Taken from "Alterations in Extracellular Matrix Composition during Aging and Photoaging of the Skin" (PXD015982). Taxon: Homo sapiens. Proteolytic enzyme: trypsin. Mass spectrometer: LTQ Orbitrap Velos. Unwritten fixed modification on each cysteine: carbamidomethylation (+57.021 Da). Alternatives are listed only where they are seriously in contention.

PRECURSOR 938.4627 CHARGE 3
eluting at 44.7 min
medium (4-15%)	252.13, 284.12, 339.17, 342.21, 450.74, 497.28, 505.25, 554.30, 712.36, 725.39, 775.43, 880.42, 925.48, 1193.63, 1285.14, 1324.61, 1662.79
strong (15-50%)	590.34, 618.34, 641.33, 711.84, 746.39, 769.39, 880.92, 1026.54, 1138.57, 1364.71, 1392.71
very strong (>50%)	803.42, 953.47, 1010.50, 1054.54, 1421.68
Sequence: RGFSGLQGPPGPPGSPGEQGPSGASGPAGPR [confident, 99%]
Formula: C120H185N39O40 | Theoretical neutral mass: 2812.3641 Da | Protein: Collagen alpha-1(I) chain (COL1A1, P02452) | Residues: 1111-1141 | Organism: Homo sapiens | Peptide ends: one end was not made by the enzyme
Assigned peaks:
252.13,internal-GPP
284.12,internal-PGE
339.17,internal-PPGS
450.74,b9(2+)
497.28,y5
505.25,b5
554.30,y6
590.34,a6
618.34,b6
641.33,y7
712.36,y8
746.39,b7
769.39,y9
803.42,b8
880.42,y20(2+)
880.92,y20(2+) isotope
953.47,y11
1010.50,y12
1026.54,a11
1054.54,b11
1138.57,y13
1324.61,y15
1364.71,a15
1392.71,b15
1421.68,y16
1662.79,y19